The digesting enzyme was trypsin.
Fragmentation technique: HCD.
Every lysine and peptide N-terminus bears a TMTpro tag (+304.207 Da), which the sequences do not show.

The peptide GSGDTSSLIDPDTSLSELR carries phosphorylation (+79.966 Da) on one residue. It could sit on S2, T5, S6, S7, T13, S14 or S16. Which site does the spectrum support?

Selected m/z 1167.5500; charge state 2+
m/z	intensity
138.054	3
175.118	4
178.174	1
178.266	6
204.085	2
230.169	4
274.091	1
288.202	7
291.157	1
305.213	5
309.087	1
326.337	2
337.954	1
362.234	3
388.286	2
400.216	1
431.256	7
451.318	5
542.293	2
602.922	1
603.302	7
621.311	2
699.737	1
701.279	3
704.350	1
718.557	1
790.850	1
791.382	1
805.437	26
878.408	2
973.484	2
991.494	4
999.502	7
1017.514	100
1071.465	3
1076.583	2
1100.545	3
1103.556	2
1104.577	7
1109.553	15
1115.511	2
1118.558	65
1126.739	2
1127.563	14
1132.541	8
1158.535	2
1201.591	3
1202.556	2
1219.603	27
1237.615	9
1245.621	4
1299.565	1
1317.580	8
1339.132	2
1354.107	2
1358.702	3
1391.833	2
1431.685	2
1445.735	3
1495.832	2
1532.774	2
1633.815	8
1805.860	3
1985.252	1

The ion evidence from b4 at 701.279, y15 at 1633.815 and y17 at 1805.860 matches a modified S2 and not a modification on T5. b4 at 701.279, y15 at 1633.815 and y17 at 1805.860 can be explained by S2 but not by S6. b4 at 701.279, y13 at 1445.735 and y15 at 1633.815: consistent with S2, not with S7. Answer: S2 (GS[Phospho]GDTSSLIDPDTSLSELR).

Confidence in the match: very high, 99%
Fragment matches: y1 = 175.118 | y2 = 288.202 | y7 = 805.437 | y9 = 1017.514 | y10 = 1132.541 | y11 = 1245.621 | y12 = 1358.702 | y13 = 1445.735 | y14 = 1532.774 | y15 = 1633.815 | y17 = 1805.860 | b1 = 362.234 | b4 = 701.279 | b9 = 1202.556 | b10 = 1317.580 | y3-NH3 = 400.216 | y9-H2O = 999.502 | y10-NH3 = 1115.511 | b2-H3PO4 = 431.256 | b4-H3PO4 = 603.302 | b5-H3PO4 = 704.350 | b6-H3PO4 = 791.382 | b7-H3PO4 = 878.408 | b8-H3PO4 = 991.494 | b8-H2O = 1071.465 | b9-H3PO4 = 1104.577 | b10-H3PO4 = 1219.603 | b10-H2O = 1299.565 | b12-H3PO4 = 1431.685 | prec-H3PO4++ = 1118.558 | prec-H2O++ = 1158.535 | tag ion = 305.213